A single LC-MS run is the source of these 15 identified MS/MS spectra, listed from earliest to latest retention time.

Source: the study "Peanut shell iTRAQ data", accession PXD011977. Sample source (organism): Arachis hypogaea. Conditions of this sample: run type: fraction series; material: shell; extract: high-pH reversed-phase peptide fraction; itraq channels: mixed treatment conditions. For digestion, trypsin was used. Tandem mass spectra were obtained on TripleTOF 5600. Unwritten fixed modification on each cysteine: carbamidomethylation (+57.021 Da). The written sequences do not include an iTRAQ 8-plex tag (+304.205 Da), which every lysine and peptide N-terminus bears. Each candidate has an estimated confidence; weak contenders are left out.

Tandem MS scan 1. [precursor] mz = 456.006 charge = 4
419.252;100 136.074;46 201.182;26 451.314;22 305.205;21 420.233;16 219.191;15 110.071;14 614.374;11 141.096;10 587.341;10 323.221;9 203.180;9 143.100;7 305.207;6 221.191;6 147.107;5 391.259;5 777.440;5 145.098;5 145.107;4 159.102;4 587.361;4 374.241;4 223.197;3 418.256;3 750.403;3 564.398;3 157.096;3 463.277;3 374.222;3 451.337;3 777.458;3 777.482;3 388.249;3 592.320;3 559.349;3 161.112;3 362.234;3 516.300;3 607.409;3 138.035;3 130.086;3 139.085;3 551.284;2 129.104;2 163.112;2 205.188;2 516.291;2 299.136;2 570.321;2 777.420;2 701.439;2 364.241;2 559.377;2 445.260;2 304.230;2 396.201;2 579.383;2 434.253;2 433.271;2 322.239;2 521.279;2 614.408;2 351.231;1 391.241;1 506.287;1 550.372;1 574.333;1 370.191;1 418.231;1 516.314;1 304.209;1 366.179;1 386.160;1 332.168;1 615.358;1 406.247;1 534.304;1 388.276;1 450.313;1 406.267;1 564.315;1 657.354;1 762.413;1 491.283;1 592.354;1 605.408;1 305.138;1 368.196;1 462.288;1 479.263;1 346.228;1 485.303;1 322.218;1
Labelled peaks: 136.074 [Y immonium] | 451.314 [y1] | 110.071 [H immonium] | 305.207 [cleaved tag] | 564.398 [y2] | 463.277 [b2] | 592.320 [b3] | 351.231 [y3++]
Candidates:
  TGEYVEHHLK (99%)

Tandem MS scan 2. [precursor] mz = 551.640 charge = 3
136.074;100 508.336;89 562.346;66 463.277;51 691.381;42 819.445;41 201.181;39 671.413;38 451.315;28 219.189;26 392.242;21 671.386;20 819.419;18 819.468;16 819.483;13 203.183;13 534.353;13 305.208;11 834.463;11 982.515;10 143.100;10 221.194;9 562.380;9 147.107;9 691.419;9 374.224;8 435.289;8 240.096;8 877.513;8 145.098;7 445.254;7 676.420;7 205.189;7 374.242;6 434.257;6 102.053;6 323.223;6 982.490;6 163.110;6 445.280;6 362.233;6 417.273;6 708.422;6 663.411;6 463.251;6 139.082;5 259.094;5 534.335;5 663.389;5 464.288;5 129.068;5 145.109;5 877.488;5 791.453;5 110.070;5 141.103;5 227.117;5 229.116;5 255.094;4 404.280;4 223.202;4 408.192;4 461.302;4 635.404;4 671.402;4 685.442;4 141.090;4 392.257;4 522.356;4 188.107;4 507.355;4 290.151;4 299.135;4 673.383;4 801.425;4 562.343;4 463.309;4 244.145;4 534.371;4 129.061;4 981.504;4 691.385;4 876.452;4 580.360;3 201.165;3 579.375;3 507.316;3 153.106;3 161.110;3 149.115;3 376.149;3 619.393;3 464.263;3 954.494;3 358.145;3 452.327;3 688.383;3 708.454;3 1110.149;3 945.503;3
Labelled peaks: 136.074 [Y immonium] | 508.336 [y2] | 562.346 [b3] | 463.277 [b2] | 819.445 [b5] | 451.315 [y1] | 392.242 [b1] | 534.353 [a3] | 834.463 [y4] | 982.515 [b6] | 435.289 [a2] | 102.053 [E immonium] | 663.389 [a4] | 791.453 [a5] | 229.116 [VE internal] | 671.402 [y3] | 673.383 [b4-H2O] | 801.425 [b5-H2O] | 691.385 [b4] | 945.503 [y5-NH3]
Candidates:
  SAVEQYYGK (99%)

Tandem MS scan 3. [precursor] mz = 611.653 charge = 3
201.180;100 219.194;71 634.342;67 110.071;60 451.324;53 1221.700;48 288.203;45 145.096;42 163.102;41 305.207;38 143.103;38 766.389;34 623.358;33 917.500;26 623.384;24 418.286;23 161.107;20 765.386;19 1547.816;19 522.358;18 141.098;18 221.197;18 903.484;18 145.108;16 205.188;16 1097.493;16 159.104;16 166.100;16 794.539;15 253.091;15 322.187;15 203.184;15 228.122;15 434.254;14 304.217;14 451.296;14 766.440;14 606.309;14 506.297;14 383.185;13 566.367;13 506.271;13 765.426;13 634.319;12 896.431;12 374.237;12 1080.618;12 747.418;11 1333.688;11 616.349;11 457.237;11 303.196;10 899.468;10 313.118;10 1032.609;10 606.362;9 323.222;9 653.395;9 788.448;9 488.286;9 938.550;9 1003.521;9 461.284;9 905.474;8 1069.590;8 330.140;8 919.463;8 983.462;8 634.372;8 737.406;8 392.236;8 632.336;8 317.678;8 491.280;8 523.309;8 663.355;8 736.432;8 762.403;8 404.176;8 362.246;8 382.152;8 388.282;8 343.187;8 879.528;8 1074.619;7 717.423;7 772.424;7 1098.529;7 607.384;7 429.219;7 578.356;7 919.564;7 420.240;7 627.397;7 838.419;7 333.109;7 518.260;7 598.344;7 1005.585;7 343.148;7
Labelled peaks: 634.342 [b3] | 451.324 [y1] | 623.358 [y3] | 765.386 [b4] | 1097.493 [b7] | 506.297 [b2] | 896.431 [b5] | 606.362 [a3] | 488.286 [b2-H2O] | 983.462 [b6]
Candidates:
  SNQMMSNIGDK (90%)

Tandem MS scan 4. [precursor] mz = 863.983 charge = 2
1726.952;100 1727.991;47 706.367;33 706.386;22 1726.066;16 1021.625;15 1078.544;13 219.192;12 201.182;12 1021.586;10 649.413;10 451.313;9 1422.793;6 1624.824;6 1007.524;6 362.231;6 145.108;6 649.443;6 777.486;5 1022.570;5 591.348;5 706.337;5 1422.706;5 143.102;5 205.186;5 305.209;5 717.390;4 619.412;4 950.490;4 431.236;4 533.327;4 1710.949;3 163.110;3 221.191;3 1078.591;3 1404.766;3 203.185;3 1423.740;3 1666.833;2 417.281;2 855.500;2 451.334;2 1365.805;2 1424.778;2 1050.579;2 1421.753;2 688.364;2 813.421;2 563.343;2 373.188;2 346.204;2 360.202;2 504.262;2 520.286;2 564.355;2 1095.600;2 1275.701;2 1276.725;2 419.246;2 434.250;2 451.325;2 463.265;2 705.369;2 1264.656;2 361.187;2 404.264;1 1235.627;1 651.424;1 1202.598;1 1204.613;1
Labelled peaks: 1726.952 [precursor] | 706.367 [b5] | 1078.544 [b9] | 1021.586 [y7] | 649.413 [y3] | 451.313 [y1] | 1007.524 [b8] | 362.231 [b1] | 777.486 [y5] | 591.348 [b4] | 950.490 [b7] | 688.364 [b5-H2O] | 563.343 [a4] | 373.188 [PFGA internal]
Candidates:
  GTGADPFGAPTK (99%)

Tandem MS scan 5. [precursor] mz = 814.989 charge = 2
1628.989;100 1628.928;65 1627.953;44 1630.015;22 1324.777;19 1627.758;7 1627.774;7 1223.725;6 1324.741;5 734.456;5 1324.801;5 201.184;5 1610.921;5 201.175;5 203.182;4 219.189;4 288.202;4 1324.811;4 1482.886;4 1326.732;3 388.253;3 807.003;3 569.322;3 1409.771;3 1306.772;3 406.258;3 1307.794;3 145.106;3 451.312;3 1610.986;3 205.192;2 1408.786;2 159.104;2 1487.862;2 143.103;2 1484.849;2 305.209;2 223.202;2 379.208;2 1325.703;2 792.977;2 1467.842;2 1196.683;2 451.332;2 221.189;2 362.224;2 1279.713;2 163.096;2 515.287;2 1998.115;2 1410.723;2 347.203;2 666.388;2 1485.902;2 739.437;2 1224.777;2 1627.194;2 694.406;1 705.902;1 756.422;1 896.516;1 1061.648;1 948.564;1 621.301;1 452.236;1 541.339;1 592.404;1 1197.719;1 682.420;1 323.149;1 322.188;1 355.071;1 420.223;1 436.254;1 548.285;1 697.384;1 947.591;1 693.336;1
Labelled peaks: 1628.989 [precursor] | 1223.725 [y7] | 734.456 [y3] | 569.322 [b2] | 406.258 [b1] | 451.312 [y1] | 739.437 [b4] | 541.339 [a2] | 682.420 [b3] | 947.591 [y5]
Candidates:
  TYLGRPWK (90%)

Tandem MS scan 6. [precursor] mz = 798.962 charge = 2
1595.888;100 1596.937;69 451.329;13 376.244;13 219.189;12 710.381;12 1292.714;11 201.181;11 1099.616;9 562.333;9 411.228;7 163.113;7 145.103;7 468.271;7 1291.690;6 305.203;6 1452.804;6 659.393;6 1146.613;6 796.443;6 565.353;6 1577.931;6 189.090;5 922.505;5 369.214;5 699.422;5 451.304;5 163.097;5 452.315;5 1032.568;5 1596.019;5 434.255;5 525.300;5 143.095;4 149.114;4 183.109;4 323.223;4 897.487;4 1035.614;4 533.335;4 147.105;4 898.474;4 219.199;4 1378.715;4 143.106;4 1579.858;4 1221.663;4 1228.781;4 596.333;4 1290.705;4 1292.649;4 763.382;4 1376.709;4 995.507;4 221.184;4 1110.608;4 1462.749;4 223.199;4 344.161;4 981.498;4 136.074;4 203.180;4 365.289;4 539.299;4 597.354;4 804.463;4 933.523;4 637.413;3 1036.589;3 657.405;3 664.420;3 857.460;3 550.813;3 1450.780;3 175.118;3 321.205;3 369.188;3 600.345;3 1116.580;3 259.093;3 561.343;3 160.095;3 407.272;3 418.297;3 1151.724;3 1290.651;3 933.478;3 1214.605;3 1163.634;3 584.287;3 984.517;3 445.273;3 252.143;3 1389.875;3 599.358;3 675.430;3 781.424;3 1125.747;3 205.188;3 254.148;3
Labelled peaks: 376.244 [b1] | 562.333 [b2] | 1146.613 [b7] | 565.353 [y2] | 922.505 [y5] | 1032.568 [b6] | 1035.614 [y6] | 1221.663 [y7] | 804.463 [b4] | 657.405 [b3-H2O] | 664.420 [y3] | 933.478 [b5]
Candidates:
  AWIEEVNK (90%)

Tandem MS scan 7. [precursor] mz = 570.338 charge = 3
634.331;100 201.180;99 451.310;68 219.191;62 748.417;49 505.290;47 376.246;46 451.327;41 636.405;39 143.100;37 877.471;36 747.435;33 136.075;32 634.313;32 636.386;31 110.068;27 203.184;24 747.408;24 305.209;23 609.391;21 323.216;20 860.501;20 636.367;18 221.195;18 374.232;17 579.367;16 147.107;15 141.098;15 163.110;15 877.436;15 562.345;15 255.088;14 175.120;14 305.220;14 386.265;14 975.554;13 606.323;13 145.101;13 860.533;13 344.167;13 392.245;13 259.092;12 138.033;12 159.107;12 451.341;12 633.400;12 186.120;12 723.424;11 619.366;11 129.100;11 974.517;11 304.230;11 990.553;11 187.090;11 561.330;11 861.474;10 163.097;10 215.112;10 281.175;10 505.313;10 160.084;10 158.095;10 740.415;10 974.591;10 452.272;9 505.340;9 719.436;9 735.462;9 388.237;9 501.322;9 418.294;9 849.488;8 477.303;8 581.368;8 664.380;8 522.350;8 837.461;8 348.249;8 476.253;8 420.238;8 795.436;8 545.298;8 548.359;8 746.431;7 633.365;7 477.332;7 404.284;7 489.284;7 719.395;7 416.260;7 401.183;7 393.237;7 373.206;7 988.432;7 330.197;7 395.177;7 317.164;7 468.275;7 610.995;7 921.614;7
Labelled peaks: 634.331 [b3] | 451.310 [y1] | 505.290 [b2] | 376.246 [b1] | 636.405 [y3] | 747.408 [b4] | 305.209 [cleaved tag] | 860.501 [b5] | 579.367 [y2] | 562.345 [y2-NH3] | 619.366 [y3-NH3] | 735.462 [y4] | 849.488 [y5] | 477.303 [a2] | 348.249 [a1]
Candidates:
  AEELINVGQK (99%)

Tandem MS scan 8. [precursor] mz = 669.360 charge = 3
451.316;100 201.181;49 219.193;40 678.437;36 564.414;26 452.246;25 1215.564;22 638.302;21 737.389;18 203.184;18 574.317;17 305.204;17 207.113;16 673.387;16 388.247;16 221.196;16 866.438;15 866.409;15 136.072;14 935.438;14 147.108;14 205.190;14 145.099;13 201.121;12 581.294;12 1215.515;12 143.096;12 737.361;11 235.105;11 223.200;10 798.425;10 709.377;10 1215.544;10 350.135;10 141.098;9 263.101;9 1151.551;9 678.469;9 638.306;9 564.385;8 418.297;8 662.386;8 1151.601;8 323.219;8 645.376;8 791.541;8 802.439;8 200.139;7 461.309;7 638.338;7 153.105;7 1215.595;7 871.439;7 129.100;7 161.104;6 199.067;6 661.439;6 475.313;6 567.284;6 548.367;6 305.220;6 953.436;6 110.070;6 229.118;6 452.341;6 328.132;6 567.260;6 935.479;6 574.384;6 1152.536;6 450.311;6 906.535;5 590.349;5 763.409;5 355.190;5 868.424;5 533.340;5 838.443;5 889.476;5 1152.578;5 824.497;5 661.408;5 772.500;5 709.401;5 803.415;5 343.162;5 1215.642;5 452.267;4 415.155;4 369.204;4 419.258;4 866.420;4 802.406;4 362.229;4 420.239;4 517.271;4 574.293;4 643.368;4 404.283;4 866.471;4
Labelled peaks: 451.316 [y1] | 678.437 [y3] | 452.246 [b1] | 737.389 [b4] | 935.438 [b6-H2O] | 581.294 [b2] | 709.377 [a4] | 1215.544 [b8] | 350.135 [SFD internal] | 1151.551 [b8-CH4SO] | 638.306 [b3] | 791.541 [y4] | 953.436 [b6] | 661.408 [y3-NH3] | 343.162 [DIN internal] | 866.420 [b5]
Candidates:
  M[Oxidation]EGVESFDINLK (99%)

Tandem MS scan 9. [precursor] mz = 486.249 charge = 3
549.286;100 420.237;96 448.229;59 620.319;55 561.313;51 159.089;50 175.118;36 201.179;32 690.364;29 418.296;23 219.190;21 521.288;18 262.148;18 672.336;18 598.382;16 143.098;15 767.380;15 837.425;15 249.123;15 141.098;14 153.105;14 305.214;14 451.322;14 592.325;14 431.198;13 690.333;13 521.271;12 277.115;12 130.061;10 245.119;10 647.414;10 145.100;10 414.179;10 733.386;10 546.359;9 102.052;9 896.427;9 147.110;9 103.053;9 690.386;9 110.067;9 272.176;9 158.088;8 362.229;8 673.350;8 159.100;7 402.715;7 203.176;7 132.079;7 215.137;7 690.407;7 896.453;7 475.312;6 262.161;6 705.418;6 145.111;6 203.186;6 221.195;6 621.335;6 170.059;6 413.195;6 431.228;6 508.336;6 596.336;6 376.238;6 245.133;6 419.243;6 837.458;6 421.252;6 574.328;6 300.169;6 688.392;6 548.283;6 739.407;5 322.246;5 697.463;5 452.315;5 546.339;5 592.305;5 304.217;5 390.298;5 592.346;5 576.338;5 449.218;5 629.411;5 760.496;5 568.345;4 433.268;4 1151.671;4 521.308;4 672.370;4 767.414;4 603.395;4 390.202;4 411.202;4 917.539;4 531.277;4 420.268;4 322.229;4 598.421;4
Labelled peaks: 549.286 [b2] | 420.237 [b1] | 448.229 [y3] | 620.319 [b3] | 561.313 [y4] | 159.089 [W immonium] | 175.118 [y1] | 690.364 [y5] | 521.288 [a2] | 262.148 [y2] | 672.336 [y5-H2O] | 767.380 [b4] | 837.425 [y6] | 249.123 [FE-CO internal] | 305.214 [cleaved tag] | 592.325 [a3] | 431.198 [y3-NH3] | 277.115 [FE internal] | 896.427 [b5] | 272.176 [IW-CO internal] | 300.169 [IW internal] | 390.202 [FEI internal] | 531.277 [b2-H2O]
Candidates:
  DEAFEIWSR (99%)

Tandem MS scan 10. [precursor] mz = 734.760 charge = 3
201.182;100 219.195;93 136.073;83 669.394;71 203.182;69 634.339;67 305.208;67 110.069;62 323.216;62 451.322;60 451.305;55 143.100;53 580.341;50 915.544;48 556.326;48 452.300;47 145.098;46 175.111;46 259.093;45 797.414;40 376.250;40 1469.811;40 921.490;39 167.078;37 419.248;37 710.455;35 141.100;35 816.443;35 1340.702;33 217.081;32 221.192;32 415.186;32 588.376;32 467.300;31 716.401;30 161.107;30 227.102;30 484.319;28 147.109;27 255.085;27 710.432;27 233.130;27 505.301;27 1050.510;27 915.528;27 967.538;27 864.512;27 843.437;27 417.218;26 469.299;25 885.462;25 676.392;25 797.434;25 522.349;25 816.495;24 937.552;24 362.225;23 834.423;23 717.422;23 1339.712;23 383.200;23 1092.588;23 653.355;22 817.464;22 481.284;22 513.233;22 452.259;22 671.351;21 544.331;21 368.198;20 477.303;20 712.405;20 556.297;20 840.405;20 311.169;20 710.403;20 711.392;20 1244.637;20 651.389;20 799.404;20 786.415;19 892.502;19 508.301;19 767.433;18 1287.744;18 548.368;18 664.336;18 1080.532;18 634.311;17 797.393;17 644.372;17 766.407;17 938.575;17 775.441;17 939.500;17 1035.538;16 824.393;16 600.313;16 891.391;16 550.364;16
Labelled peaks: 669.394 [b3] | 305.208 [cleaved tag] | 110.069 [H immonium] | 419.248 [b1] | 467.300 [y4-NH3] | 484.319 [y4] | 710.432 [y6] | 915.528 [b5] | 937.552 [y8] | 651.389 [b3-H2O] | 892.502 [y16++] | 767.433 [y14++] | 1287.744 [y12] | 644.372 [y12++]
Candidates:
  NHLFVPGPVNIPEPVIR (90%)

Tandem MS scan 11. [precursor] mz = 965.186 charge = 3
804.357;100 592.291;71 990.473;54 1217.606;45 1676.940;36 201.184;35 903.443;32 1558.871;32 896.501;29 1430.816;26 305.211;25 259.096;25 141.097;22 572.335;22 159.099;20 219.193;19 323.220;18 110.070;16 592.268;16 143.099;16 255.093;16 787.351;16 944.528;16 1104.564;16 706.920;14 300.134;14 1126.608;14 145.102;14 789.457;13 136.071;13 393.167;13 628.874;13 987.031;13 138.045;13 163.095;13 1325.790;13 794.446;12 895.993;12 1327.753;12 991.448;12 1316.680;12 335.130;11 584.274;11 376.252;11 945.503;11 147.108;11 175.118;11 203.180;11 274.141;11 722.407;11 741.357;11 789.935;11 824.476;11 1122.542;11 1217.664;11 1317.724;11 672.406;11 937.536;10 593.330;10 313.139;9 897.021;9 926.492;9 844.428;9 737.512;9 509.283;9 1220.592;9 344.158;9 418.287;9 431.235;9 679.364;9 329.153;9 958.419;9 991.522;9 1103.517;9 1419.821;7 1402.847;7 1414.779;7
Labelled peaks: 804.357 [y7] | 592.291 [y5] | 990.473 [y9] | 1217.606 [y11] | 1676.940 [b10] | 903.443 [y8] | 1430.816 [b8] | 305.211 [cleaved tag] | 572.335 [b5++] | 787.351 [y7-NH3] | 789.457 [b9++] | 628.874 [b6++] | 1325.790 [b7-H2O] | 895.993 [b11++] | 1316.680 [y12] | 175.118 [y1] | 672.406 [b7++] | 737.512 [b1]
Candidates:
  KYGGELSSFVNLSVPDGSSWR (99%)

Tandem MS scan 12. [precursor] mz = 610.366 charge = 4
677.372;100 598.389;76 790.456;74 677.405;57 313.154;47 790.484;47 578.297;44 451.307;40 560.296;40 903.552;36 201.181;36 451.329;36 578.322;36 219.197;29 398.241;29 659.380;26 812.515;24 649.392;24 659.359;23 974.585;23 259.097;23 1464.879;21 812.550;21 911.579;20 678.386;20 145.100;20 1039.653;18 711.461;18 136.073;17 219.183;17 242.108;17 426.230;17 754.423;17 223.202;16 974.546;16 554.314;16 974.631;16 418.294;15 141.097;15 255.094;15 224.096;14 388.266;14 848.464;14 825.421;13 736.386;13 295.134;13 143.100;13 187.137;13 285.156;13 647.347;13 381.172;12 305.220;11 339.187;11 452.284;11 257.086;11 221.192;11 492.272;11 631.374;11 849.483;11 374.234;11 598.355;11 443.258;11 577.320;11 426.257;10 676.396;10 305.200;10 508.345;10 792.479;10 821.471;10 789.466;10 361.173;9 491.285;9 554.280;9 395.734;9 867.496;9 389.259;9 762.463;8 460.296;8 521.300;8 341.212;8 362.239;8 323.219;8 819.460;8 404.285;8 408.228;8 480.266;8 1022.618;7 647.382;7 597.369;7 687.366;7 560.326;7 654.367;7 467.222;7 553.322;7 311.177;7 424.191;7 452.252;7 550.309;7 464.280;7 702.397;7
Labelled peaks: 677.372 [b4] | 598.389 [y2] | 790.456 [b5] | 313.154 [APGS internal] | 578.297 [b3] | 560.296 [b3-H2O] | 903.552 [b6] | 812.515 [y4] | 659.359 [b4-H2O] | 974.585 [b7] | 1464.879 [y11] | 911.579 [y5] | 1039.653 [y6] | 711.461 [y3] | 491.285 [b2] | 362.239 [b1] | 1022.618 [y6-NH3] | 647.382 [y9-NH3++] | 550.309 [a3]
Candidates:
  GESVILAPGSAIQVTLFK (99%)

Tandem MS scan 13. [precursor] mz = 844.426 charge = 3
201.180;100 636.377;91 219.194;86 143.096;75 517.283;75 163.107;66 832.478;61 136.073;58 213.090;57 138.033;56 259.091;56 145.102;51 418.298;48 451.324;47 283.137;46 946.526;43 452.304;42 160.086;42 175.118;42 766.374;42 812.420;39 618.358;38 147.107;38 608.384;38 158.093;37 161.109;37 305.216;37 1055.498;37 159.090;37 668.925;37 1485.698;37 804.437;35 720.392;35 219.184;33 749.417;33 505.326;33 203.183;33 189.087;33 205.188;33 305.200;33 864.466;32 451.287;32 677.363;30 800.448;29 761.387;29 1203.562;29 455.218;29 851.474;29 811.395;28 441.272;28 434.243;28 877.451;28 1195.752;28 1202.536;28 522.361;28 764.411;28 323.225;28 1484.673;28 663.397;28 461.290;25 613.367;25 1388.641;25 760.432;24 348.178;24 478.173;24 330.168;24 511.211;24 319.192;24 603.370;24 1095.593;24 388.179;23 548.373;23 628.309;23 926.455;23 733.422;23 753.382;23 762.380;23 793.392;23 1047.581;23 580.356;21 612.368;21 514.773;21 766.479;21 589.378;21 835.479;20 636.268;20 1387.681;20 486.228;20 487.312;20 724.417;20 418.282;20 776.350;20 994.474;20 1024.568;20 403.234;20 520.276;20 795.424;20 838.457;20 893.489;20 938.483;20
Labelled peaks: 636.377 [b3] | 832.478 [b5] | 418.298 [b1] | 946.526 [b6] | 175.118 [y1] | 618.358 [b3-H2O] | 608.384 [a3] | 158.093 [y1-NH3] | 1055.498 [y9] | 505.326 [b2] | 811.395 [y7] | 1202.536 [y10] | 1484.673 [y13] | 926.455 [y8] | 733.422 [b4] | 793.392 [y7-H2O] | 1047.581 [b7] | 487.312 [b2-H2O]
Candidates:
  ISMPVNTPGQFEDFFPASSR (99%)

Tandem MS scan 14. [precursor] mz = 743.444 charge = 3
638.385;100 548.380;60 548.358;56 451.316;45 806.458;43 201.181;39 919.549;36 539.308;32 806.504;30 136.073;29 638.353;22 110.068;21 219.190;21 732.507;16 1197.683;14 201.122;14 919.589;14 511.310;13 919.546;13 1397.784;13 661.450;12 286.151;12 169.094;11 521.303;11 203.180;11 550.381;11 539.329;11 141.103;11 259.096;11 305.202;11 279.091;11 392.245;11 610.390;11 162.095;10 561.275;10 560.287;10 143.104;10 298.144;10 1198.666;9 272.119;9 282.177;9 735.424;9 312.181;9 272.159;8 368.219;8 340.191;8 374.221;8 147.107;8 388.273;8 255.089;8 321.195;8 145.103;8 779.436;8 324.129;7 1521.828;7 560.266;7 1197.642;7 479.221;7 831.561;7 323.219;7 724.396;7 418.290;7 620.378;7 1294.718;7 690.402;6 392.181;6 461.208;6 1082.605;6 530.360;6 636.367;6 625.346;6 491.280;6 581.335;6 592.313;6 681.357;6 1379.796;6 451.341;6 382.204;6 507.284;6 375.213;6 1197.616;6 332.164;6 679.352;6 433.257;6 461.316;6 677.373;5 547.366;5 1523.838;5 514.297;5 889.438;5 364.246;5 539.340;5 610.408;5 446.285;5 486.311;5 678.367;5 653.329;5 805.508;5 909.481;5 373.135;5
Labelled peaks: 638.385 [b3] | 548.380 [y2] | 451.316 [y1] | 806.458 [b5] | 919.549 [b6] | 539.308 [b2] | 136.073 [Y immonium] | 732.507 [y4] | 511.310 [a2] | 1397.784 [b10] | 661.450 [y3] | 521.303 [b2-H2O] | 392.245 [b1] | 610.390 [a3] | 282.177 [PAI internal] | 735.424 [b4] | 272.159 [TVA internal] | 560.266 [PAIYD internal] | 1197.642 [b8] | 831.561 [y5] | 620.378 [b3-H2O] | 392.181 [IYD internal] | 1082.605 [b7] | 530.360 [y2-H2O] | 364.246 [a1]
Candidates:
  SFVPAIYDVTVAIPK (99%)

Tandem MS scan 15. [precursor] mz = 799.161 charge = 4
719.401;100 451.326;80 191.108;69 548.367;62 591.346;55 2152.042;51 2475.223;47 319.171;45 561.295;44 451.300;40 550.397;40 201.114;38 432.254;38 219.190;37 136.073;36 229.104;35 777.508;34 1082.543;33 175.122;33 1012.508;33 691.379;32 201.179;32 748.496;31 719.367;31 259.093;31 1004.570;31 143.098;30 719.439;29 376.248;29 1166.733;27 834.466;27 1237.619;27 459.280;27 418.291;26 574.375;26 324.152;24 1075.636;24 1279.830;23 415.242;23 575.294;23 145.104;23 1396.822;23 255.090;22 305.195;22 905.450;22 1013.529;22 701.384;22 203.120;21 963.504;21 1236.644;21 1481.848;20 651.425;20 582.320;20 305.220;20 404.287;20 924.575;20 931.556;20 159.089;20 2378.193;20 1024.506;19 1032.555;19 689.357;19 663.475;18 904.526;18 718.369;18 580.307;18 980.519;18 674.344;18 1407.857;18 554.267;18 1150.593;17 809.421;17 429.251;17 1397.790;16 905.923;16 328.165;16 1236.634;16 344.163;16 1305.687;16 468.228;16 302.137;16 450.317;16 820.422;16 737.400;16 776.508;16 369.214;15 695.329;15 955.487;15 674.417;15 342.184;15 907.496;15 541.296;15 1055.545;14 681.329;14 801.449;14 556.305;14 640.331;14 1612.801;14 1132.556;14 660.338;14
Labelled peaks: 719.401 [b4] | 591.346 [b3] | 2152.042 [y18] | 2475.223 [y21] | 1082.543 [b17-H2O++] | 175.122 [y1] | 1012.508 [y8] | 376.248 [b1] | 459.280 [b2-H2O] | 575.294 [y9++] | 701.384 [b4-H2O] | 2378.193 [y20] | 580.307 [y4] | 695.329 [y5] | 955.487 [y7] | 342.184 [PMI internal] | 1132.556 [y9-NH3]
Candidates:
  ATNQPPEPMIAQFLDSHGFLDYLER (90%)